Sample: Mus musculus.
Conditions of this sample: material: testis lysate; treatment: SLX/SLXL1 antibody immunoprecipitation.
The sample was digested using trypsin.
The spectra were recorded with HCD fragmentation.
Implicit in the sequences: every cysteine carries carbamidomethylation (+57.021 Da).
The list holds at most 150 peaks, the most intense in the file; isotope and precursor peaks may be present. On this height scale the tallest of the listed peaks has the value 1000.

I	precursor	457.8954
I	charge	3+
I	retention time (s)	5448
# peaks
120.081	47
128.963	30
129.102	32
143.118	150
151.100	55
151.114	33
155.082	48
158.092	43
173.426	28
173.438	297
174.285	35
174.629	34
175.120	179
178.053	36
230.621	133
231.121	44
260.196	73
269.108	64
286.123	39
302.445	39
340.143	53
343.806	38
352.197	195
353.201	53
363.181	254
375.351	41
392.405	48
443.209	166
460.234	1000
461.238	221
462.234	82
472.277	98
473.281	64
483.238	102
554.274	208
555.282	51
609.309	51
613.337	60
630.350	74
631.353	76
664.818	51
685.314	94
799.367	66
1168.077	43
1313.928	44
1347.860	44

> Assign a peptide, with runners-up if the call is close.
TLHMAMNLPGMR
Est. probability: 0.99

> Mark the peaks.
y1	175.12
y3	363.18
y4	460.23
y4²⁺	230.62
b3	352.20
b4	483.24
b5	554.27
b6	685.31
b7	799.37
y1-NH3	158.09
y4-NH3	443.21
internal PG	155.08
internal HM	269.11
internal PGM	286.12
internal HMA	340.14
y4²⁺ M+1	231.12
b3 M+1	353.20
y4 M+1	461.24
b5 M+1	555.28

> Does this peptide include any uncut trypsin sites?
No missed sites.

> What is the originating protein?
Tetratricopeptide repeat protein 21B (Ttc21b, Q0HA38), residues 585 to 596.

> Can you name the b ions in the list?
b3, b4, b5, b6 and b7.